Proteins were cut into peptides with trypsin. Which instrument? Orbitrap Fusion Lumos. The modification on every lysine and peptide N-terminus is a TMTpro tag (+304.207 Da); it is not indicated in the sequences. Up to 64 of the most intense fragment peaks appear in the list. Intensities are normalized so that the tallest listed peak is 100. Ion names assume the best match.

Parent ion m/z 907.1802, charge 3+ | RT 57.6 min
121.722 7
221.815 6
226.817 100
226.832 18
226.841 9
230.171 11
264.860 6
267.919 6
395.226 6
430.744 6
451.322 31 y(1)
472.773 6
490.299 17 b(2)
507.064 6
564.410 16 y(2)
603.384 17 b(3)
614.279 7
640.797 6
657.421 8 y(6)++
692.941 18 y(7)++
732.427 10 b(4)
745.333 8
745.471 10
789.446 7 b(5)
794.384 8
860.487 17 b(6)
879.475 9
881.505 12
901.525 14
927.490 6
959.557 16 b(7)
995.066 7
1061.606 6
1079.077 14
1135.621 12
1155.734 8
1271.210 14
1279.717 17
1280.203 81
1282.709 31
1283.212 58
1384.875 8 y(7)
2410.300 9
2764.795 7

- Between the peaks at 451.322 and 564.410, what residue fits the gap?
  Gap: 113.088 | Match: leucine or isoleucine (L/I) | Residue mass: 113.084

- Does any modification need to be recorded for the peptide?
  No reportable modification.

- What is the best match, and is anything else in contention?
  1) GQIEGAVSSSDASTEKLK (very high)